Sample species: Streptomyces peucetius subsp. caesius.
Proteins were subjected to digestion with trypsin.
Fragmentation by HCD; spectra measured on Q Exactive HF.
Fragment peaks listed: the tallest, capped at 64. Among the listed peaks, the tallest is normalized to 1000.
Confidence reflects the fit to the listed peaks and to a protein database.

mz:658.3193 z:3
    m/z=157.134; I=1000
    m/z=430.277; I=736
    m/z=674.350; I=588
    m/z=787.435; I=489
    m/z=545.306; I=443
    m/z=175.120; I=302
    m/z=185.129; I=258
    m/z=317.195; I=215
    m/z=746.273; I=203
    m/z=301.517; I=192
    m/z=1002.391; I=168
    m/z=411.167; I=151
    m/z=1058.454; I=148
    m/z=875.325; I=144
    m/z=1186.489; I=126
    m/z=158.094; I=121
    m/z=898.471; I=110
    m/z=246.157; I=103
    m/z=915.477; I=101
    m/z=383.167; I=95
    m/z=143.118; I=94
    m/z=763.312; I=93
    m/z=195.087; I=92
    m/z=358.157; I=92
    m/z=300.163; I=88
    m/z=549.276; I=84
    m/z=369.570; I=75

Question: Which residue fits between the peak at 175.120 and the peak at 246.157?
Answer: The separation is 71.037, consistent with alanine (A) at residue mass 71.037.

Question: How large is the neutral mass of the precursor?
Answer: The value is 1971.936 Da, the product of (m/z − 1.00728) and 3.

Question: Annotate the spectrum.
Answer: 157.134 -> a2 | 158.094 -> y1-NH3 | 175.120 -> y1 | 185.129 -> b2 | 195.087 -> internal-GH | 246.157 -> y2 | 300.163 -> y3-NH3 | 317.195 -> y3 | 430.277 -> y4 | 545.306 -> y5 | 674.350 -> y6 | 787.435 -> y7 | 898.471 -> y8-NH3 | 915.477 -> y8 | 1058.454 -> b10

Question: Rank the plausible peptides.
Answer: AISEGHGYDQQLEDLAAR, near certain